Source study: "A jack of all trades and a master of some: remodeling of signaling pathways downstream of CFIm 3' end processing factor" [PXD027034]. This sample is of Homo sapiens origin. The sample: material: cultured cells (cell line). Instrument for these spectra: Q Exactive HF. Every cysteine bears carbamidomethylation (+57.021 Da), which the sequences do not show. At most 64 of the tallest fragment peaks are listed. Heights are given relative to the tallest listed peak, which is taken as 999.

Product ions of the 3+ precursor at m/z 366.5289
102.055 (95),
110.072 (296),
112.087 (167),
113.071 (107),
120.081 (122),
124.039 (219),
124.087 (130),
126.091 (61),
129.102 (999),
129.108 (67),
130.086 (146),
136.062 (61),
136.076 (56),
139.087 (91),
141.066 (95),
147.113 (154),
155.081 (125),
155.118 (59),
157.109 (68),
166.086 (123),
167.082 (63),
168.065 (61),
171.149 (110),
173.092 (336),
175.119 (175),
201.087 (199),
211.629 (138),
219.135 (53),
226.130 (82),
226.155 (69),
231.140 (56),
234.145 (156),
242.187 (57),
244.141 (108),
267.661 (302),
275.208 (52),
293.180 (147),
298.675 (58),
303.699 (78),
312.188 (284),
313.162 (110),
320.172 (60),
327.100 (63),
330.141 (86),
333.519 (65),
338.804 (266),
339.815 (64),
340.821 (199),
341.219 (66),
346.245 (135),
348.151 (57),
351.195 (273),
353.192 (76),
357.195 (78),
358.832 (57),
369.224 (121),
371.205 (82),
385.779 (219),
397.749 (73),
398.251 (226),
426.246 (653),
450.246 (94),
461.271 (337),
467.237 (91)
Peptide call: unassigned